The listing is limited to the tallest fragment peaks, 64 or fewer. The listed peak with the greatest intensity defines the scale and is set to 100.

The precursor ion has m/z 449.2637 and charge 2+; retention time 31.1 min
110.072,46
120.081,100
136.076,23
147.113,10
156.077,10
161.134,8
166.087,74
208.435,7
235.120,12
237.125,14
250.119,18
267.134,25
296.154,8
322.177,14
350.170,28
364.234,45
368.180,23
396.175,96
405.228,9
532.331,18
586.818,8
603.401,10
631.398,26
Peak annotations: y1 +F at 166.09, y2 +T at 267.13, b3 +LLH at 364.23, b5 +PA at 532.33, b6 +V at 631.40, a6 at 603.40, internal-HP at 235.12, internal-HPAV at 405.23, Imm-H at 110.07, Imm-F at 120.08
Putative IDs:
- LLHPAVTF (confidence 0.98)
Modifications: none | Theoretical neutral mass: 896.5120 Da | Backbone bonds with an ion: 4 of 7 | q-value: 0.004 | Measured neutral mass: 896.513 Da | Specificity: one end was not made by the enzyme | Order taken from the database: L1-H3, P4-A5

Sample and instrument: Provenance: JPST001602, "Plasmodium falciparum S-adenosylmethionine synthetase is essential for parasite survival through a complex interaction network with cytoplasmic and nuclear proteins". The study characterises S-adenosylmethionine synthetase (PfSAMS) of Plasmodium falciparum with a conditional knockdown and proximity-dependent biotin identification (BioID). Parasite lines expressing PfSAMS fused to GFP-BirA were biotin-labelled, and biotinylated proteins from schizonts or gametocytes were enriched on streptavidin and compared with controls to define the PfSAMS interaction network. Sample details: organism: Plasmodium falciparum; strain: NF54; extract: streptavidin pull-down of biotinylated proteins; method: nanoLC-MS/MS Orbitrap Exploris 480 DDA positive mode. Enzyme used for proteolysis: trypsin. Frag. method: HCD.